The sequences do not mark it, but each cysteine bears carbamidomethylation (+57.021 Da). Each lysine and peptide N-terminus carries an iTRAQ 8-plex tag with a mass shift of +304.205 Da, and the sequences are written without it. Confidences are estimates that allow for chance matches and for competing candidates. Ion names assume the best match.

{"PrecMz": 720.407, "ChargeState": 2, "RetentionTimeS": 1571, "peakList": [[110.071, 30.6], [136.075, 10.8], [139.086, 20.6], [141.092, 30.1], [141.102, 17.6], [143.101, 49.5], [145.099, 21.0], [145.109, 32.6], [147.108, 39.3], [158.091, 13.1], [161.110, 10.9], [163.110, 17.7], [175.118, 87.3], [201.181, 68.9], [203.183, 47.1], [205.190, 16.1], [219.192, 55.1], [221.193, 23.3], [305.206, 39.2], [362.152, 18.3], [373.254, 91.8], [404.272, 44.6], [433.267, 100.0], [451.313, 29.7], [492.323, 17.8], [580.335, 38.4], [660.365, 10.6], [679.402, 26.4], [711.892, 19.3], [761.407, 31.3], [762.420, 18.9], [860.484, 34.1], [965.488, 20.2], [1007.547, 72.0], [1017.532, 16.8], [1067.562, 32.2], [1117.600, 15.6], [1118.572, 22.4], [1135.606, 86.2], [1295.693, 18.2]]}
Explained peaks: y1-NH3 = 158.091, y1 = 175.118, y3 = 373.254, b1 = 433.267, b2 = 580.335, y6 = 660.365, b3 = 679.402, precursor-NH3++ = 711.892, y7 = 761.407, y8 = 860.484, y9 = 1007.547, b7 = 1067.562
Best match: QFVTATDVVR (confident)
Modified residues: only the fixed ones
Bond coverage: 6 of 9
Precursor neutral mass: 1438.799 Da
Residues the ladder does not order: A5-D7

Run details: Enzyme used for proteolysis: trypsin. Instrument | Q Exactive.